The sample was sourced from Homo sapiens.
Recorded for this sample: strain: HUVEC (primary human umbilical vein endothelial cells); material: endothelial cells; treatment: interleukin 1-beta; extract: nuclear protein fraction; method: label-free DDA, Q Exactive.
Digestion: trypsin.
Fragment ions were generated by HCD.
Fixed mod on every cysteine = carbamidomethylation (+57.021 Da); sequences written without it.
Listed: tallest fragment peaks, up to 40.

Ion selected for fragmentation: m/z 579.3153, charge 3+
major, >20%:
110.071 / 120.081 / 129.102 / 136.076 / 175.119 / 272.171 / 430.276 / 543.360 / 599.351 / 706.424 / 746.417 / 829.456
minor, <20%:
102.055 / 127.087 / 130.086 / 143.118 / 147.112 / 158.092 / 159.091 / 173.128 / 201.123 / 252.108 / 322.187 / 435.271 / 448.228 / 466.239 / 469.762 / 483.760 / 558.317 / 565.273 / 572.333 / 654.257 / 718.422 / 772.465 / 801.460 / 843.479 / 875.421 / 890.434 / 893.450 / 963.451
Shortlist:
- RLTVEFM(ox)HYIIAAR (confidence 0.99)
Modified residues: oxidation on M7; Theoretical neutral mass: 1734.9239 Da; Share of listed intensity explained: 63%; Backbone bonds with an ion: 7 of 13; Protein: Pescadillo homolog (PES1, O00541); Protein's organism: Homo sapiens; Neutral mass: 1734.924 Da
Assignments:
110.071  imm H
120.081  imm F
175.119  y1
706.424  y6
543.360  y5
136.076  imm Y
599.351  b5
829.456  b7-CH4SO
746.417  b6
430.276  y4
893.450  b7
843.479  y7
102.055  imm E
173.128  int TV-CO
158.092  y1-NH3
718.422  a6
127.087  b2-NH3²⁺
201.123  int TV